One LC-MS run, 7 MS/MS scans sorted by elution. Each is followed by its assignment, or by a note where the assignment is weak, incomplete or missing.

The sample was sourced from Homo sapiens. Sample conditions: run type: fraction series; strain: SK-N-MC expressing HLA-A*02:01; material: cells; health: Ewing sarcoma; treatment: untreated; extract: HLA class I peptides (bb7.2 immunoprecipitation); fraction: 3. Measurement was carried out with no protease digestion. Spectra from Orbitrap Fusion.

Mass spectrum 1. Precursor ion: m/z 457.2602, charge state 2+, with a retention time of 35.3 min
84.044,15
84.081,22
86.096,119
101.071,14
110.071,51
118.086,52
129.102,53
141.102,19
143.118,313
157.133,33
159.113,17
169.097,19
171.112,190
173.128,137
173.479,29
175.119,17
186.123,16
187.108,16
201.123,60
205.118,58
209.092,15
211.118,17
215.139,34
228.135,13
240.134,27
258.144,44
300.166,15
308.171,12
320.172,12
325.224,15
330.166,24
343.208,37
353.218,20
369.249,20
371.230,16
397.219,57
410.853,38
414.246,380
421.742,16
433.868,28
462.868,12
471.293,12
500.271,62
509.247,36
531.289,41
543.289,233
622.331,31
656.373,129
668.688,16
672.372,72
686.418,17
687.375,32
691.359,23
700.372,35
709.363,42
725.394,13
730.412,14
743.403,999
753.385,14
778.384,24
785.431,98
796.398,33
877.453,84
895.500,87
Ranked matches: {"AVSLEPARA": 0.95}
Elemental formula: C39H68N12O13 | Calculated monoisotopic mass: 912.5029 Da | Share of listed intensity explained: 65% | Organism: Homo sapiens
Interpreted peaks: 84.044 -> E-H2O immonium | 86.096 -> L/I immonium | 141.102 -> PA-CO internal | 143.118 -> a2 | 159.113 -> VS-CO internal | 169.097 -> PA internal | 171.112 -> b2 | 187.108 -> VS internal | 240.134 -> b3-H2O | 258.144 -> b3 | 300.166 -> y3-NH3 | 330.166 -> SLE internal | 353.218 -> b4-H2O | 371.230 -> b4 | 397.219 -> y4-NH3 | 414.246 -> y4 | 421.742 -> y8^2+ | 500.271 -> b5 | 543.289 -> y5 | 656.373 -> y6 | 725.394 -> y7-H2O | 743.403 -> y7
Another precursor seems to contribute: SIHGNLSSV/2 at m/z 457.24, with 118.086 -> y1 | 201.123 -> b2 | 205.118 -> y2 | 509.247 -> b5 | 622.331 -> b6 | 709.363 -> b7 | 796.398 -> b8

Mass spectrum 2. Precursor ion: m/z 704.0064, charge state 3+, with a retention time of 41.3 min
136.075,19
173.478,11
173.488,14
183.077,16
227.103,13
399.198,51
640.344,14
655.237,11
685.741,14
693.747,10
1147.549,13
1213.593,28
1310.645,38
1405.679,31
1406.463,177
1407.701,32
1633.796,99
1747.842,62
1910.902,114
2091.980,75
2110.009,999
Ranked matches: {"AQYNPEPPPPRTHYSNIE": 0.90}
Elemental formula: C94H136N26O30 | Calculated monoisotopic mass: 2108.9916 Da | Share of listed intensity explained: 76% | Organism: Homo sapiens
Interpreted peaks: 136.075 -> Y immonium | 183.077 -> b2-NH3 | 1213.593 -> y10 | 1310.645 -> y11 | 1407.701 -> y12 | 1633.796 -> y14 | 1747.842 -> y15 | 1910.902 -> y16 | 2110.009 -> precursor

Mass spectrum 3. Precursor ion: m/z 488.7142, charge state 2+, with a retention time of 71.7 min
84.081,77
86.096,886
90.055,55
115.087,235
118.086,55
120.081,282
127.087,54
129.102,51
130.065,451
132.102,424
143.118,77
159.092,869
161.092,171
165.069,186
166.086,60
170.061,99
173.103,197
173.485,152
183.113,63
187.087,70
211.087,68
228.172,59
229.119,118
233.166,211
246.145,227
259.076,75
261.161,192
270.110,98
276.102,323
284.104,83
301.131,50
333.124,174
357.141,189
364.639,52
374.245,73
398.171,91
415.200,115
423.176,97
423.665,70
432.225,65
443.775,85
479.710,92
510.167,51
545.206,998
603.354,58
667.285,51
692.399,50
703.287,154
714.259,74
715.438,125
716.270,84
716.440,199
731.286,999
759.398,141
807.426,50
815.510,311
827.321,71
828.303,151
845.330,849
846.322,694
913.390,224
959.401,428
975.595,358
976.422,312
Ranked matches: {"M[Oxidation]QGPDWNL": 0.90}
Elemental formula: C42H61N11O14S | Calculated monoisotopic mass: 975.4120 Da | Share of listed intensity explained: 54% | Organism: Homo sapiens
Interpreted peaks: 86.096 -> L/I immonium | 132.102 -> y1 | 159.092 -> W immonium | 229.119 -> y2-NH3 | 246.145 -> y2 | 259.076 -> b2-NH3 | 270.110 -> GPD internal | 276.102 -> b2 | 301.131 -> WN internal | 333.124 -> b3 | 398.171 -> QGPD internal | 415.200 -> y3-NH3 | 432.225 -> y3 | 479.710 -> precursor-H2O^2+ | 545.206 -> b5 | 667.285 -> b6-CH4SO | 703.287 -> a6 | 714.259 -> b6-NH3 | 731.286 -> b6 | 827.321 -> b7-H2O | 828.303 -> b7-NH3 | 845.330 -> b7 | 976.422 -> precursor

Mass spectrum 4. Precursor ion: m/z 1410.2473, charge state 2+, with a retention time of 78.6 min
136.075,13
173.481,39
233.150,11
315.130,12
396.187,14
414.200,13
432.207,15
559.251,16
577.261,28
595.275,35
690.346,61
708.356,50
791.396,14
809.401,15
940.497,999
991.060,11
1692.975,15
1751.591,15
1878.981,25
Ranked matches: unidentified

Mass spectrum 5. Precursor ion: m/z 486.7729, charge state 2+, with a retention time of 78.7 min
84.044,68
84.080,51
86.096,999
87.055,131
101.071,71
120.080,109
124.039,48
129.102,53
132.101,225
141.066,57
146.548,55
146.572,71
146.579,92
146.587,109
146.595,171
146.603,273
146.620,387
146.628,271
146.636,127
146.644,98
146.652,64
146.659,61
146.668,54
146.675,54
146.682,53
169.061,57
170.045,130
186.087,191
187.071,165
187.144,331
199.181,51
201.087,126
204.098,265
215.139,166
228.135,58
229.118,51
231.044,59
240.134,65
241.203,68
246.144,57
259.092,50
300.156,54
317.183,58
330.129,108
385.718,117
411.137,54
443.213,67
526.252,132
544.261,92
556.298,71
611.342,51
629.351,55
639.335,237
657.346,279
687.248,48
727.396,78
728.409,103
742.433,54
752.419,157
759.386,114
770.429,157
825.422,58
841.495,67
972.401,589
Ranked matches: no confident match

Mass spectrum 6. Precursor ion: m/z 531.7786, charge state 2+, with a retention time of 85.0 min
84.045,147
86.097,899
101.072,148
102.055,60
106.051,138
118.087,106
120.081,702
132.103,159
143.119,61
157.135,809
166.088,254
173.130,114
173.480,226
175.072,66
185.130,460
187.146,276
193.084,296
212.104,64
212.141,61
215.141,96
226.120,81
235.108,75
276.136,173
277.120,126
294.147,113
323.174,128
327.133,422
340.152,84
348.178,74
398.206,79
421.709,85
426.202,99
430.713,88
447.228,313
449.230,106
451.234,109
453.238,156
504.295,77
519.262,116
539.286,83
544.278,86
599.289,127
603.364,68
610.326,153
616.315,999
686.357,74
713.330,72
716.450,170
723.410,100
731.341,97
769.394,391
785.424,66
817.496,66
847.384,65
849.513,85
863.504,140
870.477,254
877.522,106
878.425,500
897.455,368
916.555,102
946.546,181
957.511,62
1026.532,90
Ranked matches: {"ALPNDVLFSS": 0.90}
Elemental formula: C48H75N11O16 | Calculated monoisotopic mass: 1061.5393 Da | Share of listed intensity explained: 44% | Organism: Homo sapiens
Interpreted peaks: 86.097 -> L/I immonium | 106.051 -> y1 | 120.081 -> F immonium | 157.135 -> a2 | 175.072 -> y2-H2O | 185.130 -> b2 | 193.084 -> y2 | 327.133 -> PND internal | 340.152 -> y3 | 426.202 -> PNDV internal | 453.238 -> y4 | 539.286 -> PNDVL internal | 610.326 -> b6 | 686.357 -> PNDVLF internal | 723.410 -> b7 | 870.477 -> b8 | 878.425 -> y8 | 957.511 -> b9
Another precursor seems to contribute: AIFDPPQQF/2 at m/z 531.77, with 166.088 -> y1 | 294.147 -> y2 | 447.228 -> b4 | 519.262 -> y4 | 544.278 -> b5 | 616.315 -> y5 | 731.341 -> y6 | 769.394 -> b7 | 897.455 -> b8

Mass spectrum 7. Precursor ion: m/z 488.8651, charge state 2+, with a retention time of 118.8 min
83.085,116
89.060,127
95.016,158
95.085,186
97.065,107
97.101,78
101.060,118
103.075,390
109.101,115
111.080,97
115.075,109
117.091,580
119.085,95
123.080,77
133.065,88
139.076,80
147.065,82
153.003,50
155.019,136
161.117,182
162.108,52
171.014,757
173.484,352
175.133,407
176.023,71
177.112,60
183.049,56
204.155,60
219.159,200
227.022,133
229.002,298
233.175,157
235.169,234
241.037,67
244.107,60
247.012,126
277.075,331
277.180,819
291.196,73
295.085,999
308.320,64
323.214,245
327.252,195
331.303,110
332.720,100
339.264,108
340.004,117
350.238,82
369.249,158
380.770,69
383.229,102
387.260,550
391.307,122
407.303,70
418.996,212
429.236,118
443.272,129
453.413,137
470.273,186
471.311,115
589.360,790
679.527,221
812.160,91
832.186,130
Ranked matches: unidentified